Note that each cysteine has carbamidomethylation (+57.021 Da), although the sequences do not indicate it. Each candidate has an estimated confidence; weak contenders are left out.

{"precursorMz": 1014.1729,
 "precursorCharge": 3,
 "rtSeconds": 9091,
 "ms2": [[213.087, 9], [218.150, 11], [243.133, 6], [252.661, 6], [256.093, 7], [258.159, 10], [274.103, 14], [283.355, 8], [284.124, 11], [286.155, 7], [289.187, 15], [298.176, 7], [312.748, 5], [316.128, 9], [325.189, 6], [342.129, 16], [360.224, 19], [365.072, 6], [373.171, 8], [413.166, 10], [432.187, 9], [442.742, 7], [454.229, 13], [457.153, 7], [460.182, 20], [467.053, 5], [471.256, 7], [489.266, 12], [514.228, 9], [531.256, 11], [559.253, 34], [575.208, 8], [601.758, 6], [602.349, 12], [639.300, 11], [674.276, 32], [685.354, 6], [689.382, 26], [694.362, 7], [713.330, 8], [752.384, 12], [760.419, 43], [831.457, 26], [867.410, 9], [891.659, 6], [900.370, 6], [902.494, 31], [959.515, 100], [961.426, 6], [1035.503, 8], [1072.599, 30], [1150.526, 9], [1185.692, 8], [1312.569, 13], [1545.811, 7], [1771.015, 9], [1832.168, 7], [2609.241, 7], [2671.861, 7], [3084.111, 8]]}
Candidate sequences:
* GSEWVDPEDPTVIAETELLGAAASIEAAAK	0.99
Modifications: none; Formula: C133H210N32O49; Monoisotopic mass: 3039.4924 Da; Error: +1.5 ppm; Share of listed intensity explained: 73%; Cleavages seen: 18 of 29; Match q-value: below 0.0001; Source protein: Talin 2a (tln2a, A0A8C4IQ23); Residues: 2313-2342; Organism: Dicentrarchus labrax; Measured neutral mass: 3039.497 Da; Stretches of unproven order: G1-E3, P7-E8, D9-V12, I13-E17, A29-K30
Ion assignments: 959.515 = y11 | 760.419 = y8 | 559.253 = b5 | 674.276 = b6 | 902.494 = y10 | 1072.599 = y12 | 689.382 = y7 | 831.457 = y9 | 460.182 = b4 | 360.224 = y4 | 342.129 = int(DPE) | 289.187 = y3 | 274.103 = b3 | 1312.569 = b12 | 602.349 = y6 | 489.266 = y5 | 218.150 = y2 | 531.256 = a5 | 639.300 = int(PEDPTV) | 258.159 = int(WV-CO) | 316.128 = int(EW) | 432.187 = a4 | 213.087 = int(DP) | 1185.692 = y13 | 457.153 = int(DPED) | 256.093 = b3-H2O | 471.256 = y5-H2O | 442.742 = y10-H2O++ | 286.155 = int(WV) | 298.176 = int(PTV) | 900.370 = b8 | 243.133 = int(EL)

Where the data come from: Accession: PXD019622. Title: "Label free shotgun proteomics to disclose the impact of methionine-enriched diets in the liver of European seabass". Organism of origin: Dicentrarchus labrax. Recorded for this sample: material: liver; time: 85 days of feeding. Proteolysis: trypsin. Spectra were acquired on Q Exactive.